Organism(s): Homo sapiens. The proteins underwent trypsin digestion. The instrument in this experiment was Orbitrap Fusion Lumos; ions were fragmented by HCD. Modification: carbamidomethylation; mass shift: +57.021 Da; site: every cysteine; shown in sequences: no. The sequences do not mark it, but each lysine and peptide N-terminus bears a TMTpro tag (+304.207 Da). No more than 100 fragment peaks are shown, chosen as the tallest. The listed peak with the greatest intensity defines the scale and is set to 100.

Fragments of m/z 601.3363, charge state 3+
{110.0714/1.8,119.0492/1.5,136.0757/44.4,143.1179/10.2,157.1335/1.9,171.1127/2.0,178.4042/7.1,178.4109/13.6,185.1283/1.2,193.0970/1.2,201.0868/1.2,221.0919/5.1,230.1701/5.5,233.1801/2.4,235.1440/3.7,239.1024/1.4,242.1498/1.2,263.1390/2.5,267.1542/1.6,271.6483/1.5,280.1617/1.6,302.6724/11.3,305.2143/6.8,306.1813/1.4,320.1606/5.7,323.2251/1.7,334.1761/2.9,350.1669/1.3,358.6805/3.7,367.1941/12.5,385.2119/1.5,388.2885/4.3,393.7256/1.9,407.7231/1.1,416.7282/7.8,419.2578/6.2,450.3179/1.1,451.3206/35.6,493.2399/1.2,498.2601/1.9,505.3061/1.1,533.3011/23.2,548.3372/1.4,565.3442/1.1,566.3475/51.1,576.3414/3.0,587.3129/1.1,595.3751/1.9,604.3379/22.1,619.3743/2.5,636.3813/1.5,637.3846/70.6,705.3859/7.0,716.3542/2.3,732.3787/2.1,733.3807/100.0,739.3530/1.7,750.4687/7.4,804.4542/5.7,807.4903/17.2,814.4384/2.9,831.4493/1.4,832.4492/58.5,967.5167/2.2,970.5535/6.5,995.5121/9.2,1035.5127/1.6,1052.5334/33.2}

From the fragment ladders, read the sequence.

Precursor at m/z 601.3363 and 3+, hence neutral mass 1800.987 Da.

y series from the C-terminal end, starting value H2O + H+ (19.018):
y1 451.3206: +432.3028 = K(+304.21)
y2 566.3475: +115.0269 = D
y3 637.3846: +71.0371 = A
y4 750.4687: +113.0841 = L/I
y5 807.4903: +57.0216 = G
y6 970.5535: +163.0632 = Y
Intact peptide (MH+) less the final y ion: 831.44 = a gap (residues unknown)

b series read N-terminus first; origin at a proton (1.007):
b1 419.2578: +418.2505 = N with the terminal +304.21
b2 533.3011: +114.0433 = N
b3 604.3379: +71.0368 = A
b4 733.3807: +129.0428 = E
b5 832.4492: +99.0685 = V
b6 995.5121: +163.0629 = Y
b7 1052.5334: +57.0213 = G

Answer: the peptide is NNAEVYGIADK, with calculated mass 1800.987 Da. The mass differences alone cannot distinguish L from I.

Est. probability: 0.99
Assignments:
y1	451.3206
y2	566.3475
y3	637.3846
y4	750.4687
y5	807.4903
y6	970.5535
b1	419.2578
b2	533.3011
b3	604.3379
b4	733.3807
b5	832.4492
b6	995.5121
b7	1052.5334
y2-18	548.3372
y3-18	619.3743
b3-17	587.3129
b4-17	716.3542
b5-18	814.4384
b7-17	1035.5127
a2	505.3061
a3	576.3414
a4	705.3859
a5	804.4542
a6	967.5167
internal-GI-28	143.1179
internal-IA-28	157.1335
internal-GI	171.1127
internal-IA	185.1283
internal-YG-28	193.0970
internal-AE	201.0868
internal-YG	221.0919
internal-VY-28	235.1440
internal-GIA	242.1498
internal-VY	263.1390
internal-VYG	320.1606
internal-YGI	334.1761
imm Y	136.0757
tag ion	305.2143